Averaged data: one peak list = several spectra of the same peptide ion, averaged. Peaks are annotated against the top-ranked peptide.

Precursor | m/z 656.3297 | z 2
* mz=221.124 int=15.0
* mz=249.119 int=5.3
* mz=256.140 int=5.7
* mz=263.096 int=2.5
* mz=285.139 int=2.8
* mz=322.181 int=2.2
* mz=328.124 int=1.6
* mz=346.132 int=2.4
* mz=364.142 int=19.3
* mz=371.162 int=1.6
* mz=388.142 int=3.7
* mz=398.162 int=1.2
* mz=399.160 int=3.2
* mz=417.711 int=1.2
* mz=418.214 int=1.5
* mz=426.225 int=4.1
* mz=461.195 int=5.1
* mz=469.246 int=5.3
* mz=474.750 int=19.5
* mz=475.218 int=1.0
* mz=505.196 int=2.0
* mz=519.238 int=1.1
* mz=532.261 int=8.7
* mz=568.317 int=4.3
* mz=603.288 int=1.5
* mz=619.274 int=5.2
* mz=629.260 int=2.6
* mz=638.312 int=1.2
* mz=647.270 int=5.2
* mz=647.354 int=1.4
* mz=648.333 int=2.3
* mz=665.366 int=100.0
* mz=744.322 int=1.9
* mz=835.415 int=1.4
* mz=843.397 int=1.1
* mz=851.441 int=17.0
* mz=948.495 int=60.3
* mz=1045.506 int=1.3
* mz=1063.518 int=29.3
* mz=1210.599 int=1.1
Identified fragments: y2 (322.181), y3 (469.246), y4 (568.317), y5 (665.366), y6 (851.441), y6²⁺ (426.225), y7 (948.495), y7²⁺ (474.750), y8 (1063.518), y8²⁺ (532.261), b2 (249.119), b3 (364.142), b4 (461.195), b5 (647.270), b6 (744.322), b7 (843.397), y5-NH3 (648.333), y6-NH3²⁺ (417.711), y8-H2O (1045.506), b3-H2O (346.132), b5-H2O (629.260), a2 (221.124), a5 (619.274), FD internal (263.096), DPW internal (399.160)
Candidate sequences:
#1 TFDPWPVFFR, very high
Modified residues: none | Theoretical neutral mass: 1310.6448 Da | Bond coverage: 7 of 9

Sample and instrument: The sample was prepared from Zea mays. The experiment used CID for fragmentation.